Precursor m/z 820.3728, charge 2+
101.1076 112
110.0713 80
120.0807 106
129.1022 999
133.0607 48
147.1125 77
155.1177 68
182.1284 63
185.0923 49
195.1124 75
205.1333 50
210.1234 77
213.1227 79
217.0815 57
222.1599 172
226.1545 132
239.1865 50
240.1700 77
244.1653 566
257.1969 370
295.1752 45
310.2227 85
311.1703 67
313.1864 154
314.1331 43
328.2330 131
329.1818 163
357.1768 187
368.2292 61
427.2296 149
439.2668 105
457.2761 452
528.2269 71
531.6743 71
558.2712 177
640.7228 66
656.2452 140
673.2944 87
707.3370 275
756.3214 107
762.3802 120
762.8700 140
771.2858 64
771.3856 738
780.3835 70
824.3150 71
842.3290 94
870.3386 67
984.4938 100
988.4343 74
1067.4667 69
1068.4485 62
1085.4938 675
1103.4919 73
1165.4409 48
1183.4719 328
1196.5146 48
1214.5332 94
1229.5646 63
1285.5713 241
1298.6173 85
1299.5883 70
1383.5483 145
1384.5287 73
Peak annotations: 101.1076 [a1], 129.1022 [y1-H2O], 147.1125 [y1], 185.0923 [PS internal], 217.0815 [SE internal], 226.1545 [y2-H2O], 239.1865 [b2-H2O], 240.1700 [b2-NH3], 244.1653 [y2], 257.1969 [b2], 310.2227 [b3-H2O], 311.1703 [KAE-H2O internal], 313.1864 [y3-H3PO4], 314.1331 [EPS internal], 328.2330 [b3], 329.1818 [KAE internal], 427.2296 [y4-H3PO4], 439.2668 [b4-H2O], 457.2761 [b4], 528.2269 [PSEVD internal], 558.2712 [b10++], 656.2452 [y5], 673.2944 [y6-H3PO4], 707.3370 [y13-H3PO4++], 756.3214 [y13++], 771.3856 [precursor-H3PO4++], 870.3386 [y7], 984.4938 [b9], 988.4343 [y9-H3PO4], 1085.4938 [y10-H3PO4], 1183.4719 [y10], 1214.5332 [y11-H3PO4], 1285.5713 [y12-H3PO4], 1383.5483 [y12]
Sequence: KKAEPSEVDMNS(+79.97)PK
P(correct): 99%
Modifications: phosphorylation on S12
Explained intensity: 75%
Backbone bonds with an ion: 9 of 13
From protein: Nucleolar RNA helicase 2 (DDX21, Q9NR30)
Residues: 60-73
Species: Homo sapiens
Neutral mass: 1638.731 Da
Order not shown by the fragments: P5-E7, V8-D9, N11-S12

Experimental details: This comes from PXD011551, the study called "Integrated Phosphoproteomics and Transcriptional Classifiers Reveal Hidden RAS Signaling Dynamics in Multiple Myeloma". The material is from Homo sapiens. The sample: health: multiple myeloma; strain: AMO-1; extract: phosphopeptide enrichment (Fe3+-IMAC). Digest: trypsin. MS2 spectra: HCD, acquired on Q Exactive Plus.